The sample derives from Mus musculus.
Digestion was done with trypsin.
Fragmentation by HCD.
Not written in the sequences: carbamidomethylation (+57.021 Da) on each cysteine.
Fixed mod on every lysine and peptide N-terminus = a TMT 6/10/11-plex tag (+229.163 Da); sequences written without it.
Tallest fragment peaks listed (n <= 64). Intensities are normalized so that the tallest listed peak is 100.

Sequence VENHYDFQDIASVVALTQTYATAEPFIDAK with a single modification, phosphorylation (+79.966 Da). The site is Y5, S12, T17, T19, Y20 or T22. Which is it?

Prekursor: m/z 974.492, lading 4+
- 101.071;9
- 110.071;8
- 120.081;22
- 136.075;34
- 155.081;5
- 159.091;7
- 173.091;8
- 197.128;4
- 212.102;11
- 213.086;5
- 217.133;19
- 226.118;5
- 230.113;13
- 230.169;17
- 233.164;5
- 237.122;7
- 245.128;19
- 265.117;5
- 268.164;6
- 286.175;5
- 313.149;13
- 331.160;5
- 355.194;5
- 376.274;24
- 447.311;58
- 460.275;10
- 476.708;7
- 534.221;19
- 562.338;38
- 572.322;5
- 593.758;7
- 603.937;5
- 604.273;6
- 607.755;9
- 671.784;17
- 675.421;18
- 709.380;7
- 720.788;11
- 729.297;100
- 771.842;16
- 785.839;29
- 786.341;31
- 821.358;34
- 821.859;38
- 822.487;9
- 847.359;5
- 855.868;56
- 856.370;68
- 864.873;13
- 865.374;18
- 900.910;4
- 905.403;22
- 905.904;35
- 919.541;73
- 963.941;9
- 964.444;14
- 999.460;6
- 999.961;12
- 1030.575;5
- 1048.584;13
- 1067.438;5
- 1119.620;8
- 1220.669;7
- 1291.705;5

Take b(9)²⁺ at 729.297, b(10)²⁺ at 785.839 and b(11)²⁺ at 821.358: this evidence fits Y5 and not S12. Looking at b(9)²⁺ at 729.297, b(10)²⁺ at 785.839 and b(11)²⁺ at 821.358, the match is with Y5, not with T17. On the basis of b(9)²⁺ at 729.297, b(10)²⁺ at 785.839 and b(11)²⁺ at 821.358, the site that fits is Y5, not T19. The position is Y5, as in VENHY[Phospho]DFQDIASVVALTQTYATAEPFIDAK.

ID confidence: 90%
Fragment annotation:
y(1): 376.274
y(2): 447.311
y(3): 562.338
y(4): 675.421
y(5): 822.487
y(6): 919.541
y(6)²⁺: 460.275
y(7): 1048.584
y(8): 1119.620
y(9): 1220.669
y(10): 1291.705
b(3): 572.322
b(4): 709.380
b(4)²⁺: 355.194
b(5)²⁺: 476.708
b(6): 1067.438
b(6)²⁺: 534.221
b(7)²⁺: 607.755
b(8)²⁺: 671.784
b(9)²⁺: 729.297
b(10)²⁺: 785.839
b(11)²⁺: 821.358
b(12)²⁺: 864.873
b(14)²⁺: 963.941
b(15)²⁺: 999.460
y(7)-H2O: 1030.575
b(9)-NH3²⁺: 720.788
b(12)-H2O²⁺: 855.868
b(13)-H2O²⁺: 905.403
AT-H2O internal: 155.081
AT internal: 173.091
TQ-H2O internal: 212.102
PF-CO internal: 217.133
TQ internal: 230.113
TY-CO internal: 237.122
PF internal: 245.128
TY internal: 265.117
SVV-H2O internal: 268.164
SVV internal: 286.175
TQT-H2O internal: 313.149
TQT internal: 331.160
Q immonium: 101.071
H immonium: 110.071
F immonium: 120.081
Y immonium: 136.075
intact tag: 230.169
b(10)²⁺+i: 786.341
b(11)²⁺+i: 821.859
b(12)-H2O²⁺+i: 856.370
b(12)²⁺+i: 865.374
b(13)-H2O²⁺+i: 905.904
b(14)²⁺+i: 964.444
b(15)²⁺+i: 999.961